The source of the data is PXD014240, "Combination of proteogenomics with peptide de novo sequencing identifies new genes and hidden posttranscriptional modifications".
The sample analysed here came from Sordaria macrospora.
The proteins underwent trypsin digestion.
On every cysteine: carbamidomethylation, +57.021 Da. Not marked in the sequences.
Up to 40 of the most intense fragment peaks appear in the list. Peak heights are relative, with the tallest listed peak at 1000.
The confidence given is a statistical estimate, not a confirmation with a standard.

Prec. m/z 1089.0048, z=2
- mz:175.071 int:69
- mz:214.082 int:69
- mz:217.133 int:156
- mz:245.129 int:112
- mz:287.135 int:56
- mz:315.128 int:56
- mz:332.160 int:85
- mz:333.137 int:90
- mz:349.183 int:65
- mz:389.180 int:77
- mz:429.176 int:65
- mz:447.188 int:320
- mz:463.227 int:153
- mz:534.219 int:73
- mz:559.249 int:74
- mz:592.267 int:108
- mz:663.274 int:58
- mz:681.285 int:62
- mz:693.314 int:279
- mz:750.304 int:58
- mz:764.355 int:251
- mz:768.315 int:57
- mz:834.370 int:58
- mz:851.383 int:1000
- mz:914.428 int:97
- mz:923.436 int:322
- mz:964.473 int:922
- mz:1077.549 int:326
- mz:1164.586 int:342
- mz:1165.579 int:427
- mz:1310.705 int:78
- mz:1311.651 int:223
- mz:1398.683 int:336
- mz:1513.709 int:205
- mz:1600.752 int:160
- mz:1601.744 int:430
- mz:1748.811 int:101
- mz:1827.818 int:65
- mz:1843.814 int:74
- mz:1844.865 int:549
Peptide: SSGTPFSDSFSIISATENSSR, probability 0.99
Modifications: none
Formula: C91H141N25O37
Calculated mass: 2175.9920 Da
Cleavages seen: 15 of 20
Organism: Sordaria macrospora
Neutral mass: 2175.995 Da
Order taken from the database: G3-T4, P5-F6, S19-R21
Peak annotations: {"y3": 349.183, "y4": 463.227, "y5": 592.267, "y6": 693.314, "y7": 764.355, "y8": 851.383, "y9": 964.473, "y10": 1077.549, "y11": 1164.586, "y12": 1311.651, "y13": 1398.683, "y14": 1513.709, "y15": 1600.752, "y17": 1844.865, "b2": 175.071, "b4": 333.137, "y3-NH3": 332.160, "y17-NH3": 1827.818, "y17-NH3 2+": 914.428, "b3-H2O": 214.082, "b4-H2O": 315.128, "b6-H2O": 559.249, "internal PF-CO": 217.133, "internal PF": 245.129, "internal PFSD": 447.188, "internal PFSDS": 534.219, "internal PFSDSF": 681.285, "y11 13C": 1165.579}